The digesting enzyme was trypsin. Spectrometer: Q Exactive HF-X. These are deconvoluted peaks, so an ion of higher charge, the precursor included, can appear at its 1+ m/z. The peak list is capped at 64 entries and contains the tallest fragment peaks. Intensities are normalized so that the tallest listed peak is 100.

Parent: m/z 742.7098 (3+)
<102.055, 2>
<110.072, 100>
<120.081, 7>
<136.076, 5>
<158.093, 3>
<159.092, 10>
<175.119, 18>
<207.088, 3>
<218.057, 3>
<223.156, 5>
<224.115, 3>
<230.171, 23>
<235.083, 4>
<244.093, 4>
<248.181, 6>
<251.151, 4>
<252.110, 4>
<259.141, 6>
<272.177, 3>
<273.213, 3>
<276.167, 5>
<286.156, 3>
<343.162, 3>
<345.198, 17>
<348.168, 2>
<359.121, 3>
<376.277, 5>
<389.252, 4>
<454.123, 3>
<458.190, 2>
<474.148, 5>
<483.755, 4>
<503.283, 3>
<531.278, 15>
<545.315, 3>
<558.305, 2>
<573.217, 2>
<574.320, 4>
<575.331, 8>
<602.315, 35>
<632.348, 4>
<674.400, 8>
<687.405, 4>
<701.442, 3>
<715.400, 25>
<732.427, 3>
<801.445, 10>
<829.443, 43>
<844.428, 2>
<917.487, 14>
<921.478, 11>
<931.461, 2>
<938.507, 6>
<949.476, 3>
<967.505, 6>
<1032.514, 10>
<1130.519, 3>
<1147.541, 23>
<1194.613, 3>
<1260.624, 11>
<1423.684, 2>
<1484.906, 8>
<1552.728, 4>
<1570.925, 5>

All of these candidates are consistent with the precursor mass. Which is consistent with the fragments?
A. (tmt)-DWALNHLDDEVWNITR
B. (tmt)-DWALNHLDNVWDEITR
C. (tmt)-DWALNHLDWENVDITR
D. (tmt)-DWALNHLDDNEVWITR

D, peptide (tmt)-DWALNHLDDNEVWITR. The matched b and y ions number 14 for A, 13 for B, 13 for C and 18 for D.

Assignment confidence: confident
Peak identities:
- 102.055: E immonium
- 110.072: H immonium
- 158.093: y1-NH3+
- 159.092: W immonium
- 175.119: y1+
- 223.156: int. HL-CO
- 224.115: int. NH-CO
- 230.171: cleaved tag
- 244.093: int. NE
- 251.151: int. HL
- 252.110: int. NH
- 259.141: y2-NH3+
- 276.167: y2+
- 286.156: int. VW
- 343.162: int. NEV
- 345.198: b1+
- 359.121: int. DNE
- 389.252: y3+
- 458.190: int. LDDN
- 474.148: int. DDNE
- 483.755: b6++
- 503.283: a2+
- 531.278: b2+
- 558.305: y4-NH3+
- 574.320: a3+
- 575.331: y4+
- 602.315: b3+
- 674.400: y5+
- 687.405: a4+
- 715.400: b4+
- 801.445: a5+
- 829.443: b5+
- 917.487: y7+
- 949.476: b6-NH3+
- 1032.514: y8+
- 1130.519: y9-NH3+
- 1147.541: y9+
- 1194.613: b8+
- 1260.624: y10+
- 1423.684: b10+
- 1552.728: b11+